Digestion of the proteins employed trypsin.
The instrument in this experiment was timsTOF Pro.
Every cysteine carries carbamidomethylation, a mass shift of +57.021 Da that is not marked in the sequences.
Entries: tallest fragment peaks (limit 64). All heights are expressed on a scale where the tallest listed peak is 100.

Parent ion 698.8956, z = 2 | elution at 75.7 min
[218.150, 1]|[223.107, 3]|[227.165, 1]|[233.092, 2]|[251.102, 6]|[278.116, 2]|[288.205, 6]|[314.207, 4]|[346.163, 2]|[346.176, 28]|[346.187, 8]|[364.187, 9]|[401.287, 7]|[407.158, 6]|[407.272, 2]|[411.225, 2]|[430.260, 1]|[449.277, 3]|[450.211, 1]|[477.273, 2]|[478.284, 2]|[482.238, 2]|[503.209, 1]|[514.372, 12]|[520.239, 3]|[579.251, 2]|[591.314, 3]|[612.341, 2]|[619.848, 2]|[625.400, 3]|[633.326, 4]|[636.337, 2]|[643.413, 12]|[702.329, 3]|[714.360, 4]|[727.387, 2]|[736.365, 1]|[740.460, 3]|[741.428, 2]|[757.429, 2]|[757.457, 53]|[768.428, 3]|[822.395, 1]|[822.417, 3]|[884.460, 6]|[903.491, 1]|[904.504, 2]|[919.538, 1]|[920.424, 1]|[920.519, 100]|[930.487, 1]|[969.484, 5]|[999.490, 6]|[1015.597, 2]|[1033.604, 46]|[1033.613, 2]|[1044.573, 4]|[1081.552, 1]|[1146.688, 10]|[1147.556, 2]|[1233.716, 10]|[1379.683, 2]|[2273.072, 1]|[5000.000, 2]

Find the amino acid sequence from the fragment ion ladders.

For the precursor at m/z 698.8956 in charge state 2+, the neutral mass is 1395.777 Da.

y-ion series, C-terminus onward, starting at 19.018 (water plus a proton):
y2 288.205: +269.187 = a gap that could be L/I + R
y3 401.287: +113.082 = L/I
y4 514.372: +113.085 = L/I
y5 643.413: +129.041 = E
y6 757.457: +114.044 = N
y7 920.519: +163.062 = Y
y8 1033.604: +113.085 = L/I
y9 1146.688: +113.084 = L/I
y10 1233.716: +87.028 = S
Subtract the last y ion from the whole peptide (MH+): 163.07 = Y

b-ion ladder, read starting at the N-terminus, from a single proton (1.007):
b2 251.102: +250.095 = a gap that could be S + Y
b3 364.187: +113.085 = L/I
b4 477.273: +113.086 = L/I

These singly charged ions give only part of the sequence: YSLLYNELL<gap 269.187>. L stands for leucine or isoleucine, which have the same mass.

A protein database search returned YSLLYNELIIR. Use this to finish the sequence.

- IR: calculated 269.185, observed 269.187
Peptide mass: 1395.776 Da (calculated).

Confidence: 99%
Fragment assignments: 223.107 (a2), 233.092 (b2-H2O), 251.102 (b2), 288.205 (y2), 314.207 (SLL internal), 346.176 (b3-H2O), 364.187 (b3), 401.287 (y3), 407.158 (YNE internal), 449.277 (a4), 477.273 (b4), 514.372 (y4), 520.239 (LYNE internal), 625.400 (y5-H2O), 643.413 (y5), 736.365 (b6-H2O), 757.457 (y6), 903.491 (y7-NH3), 920.519 (y7), 1015.597 (y8-H2O), 1033.604 (y8), 1146.688 (y9), 1233.716 (y10)